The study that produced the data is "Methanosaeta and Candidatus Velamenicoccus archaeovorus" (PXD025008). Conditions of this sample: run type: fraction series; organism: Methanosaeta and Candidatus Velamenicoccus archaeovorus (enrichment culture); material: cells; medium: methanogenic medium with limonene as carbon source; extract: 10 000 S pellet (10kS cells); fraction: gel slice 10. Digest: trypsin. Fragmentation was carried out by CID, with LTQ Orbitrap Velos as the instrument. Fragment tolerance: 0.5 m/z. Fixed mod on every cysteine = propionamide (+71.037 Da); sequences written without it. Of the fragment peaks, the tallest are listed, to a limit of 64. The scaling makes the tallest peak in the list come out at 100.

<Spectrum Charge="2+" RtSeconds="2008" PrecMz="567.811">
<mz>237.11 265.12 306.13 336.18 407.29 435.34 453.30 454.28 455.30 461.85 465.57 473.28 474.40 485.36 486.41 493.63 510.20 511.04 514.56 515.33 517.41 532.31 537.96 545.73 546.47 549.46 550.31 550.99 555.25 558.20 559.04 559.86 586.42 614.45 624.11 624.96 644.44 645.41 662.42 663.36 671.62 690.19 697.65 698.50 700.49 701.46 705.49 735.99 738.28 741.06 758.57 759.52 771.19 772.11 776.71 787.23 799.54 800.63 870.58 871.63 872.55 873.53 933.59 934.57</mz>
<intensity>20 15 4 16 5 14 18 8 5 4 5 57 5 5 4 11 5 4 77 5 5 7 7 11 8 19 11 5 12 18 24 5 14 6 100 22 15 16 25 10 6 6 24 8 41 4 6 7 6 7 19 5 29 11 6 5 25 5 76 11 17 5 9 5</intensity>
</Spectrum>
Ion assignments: 237.11 = a2 | 265.12 = b2 | 336.18 = b3 | 407.29 = a4 | 435.34 = b4 | 473.28 = y4 | 474.40 = y4 iso1 | 517.41 = y9++ | 532.31 = b5-NH3 | 549.46 = b5 | 559.04 = precursor-H2O++ | 586.42 = y5 | 644.44 = b6-H2O | 645.41 = b6-NH3 | 662.42 = b6 | 663.36 = b6 iso1 | 700.49 = y6 | 701.46 = y6 iso1 | 799.54 = y7 | 800.63 = y7 iso1 | 870.58 = y8 | 871.63 = y8 iso1
What it could be: {"TYAVNLPTQK": "confident, 99%"}
Formula: C51H83N13O16 | Theoretical neutral mass: 1133.6081 Da | Share of listed intensity explained: 44% | Cleavages seen: 6 of 9 | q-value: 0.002 | Order not shown by the fragments: P7-K10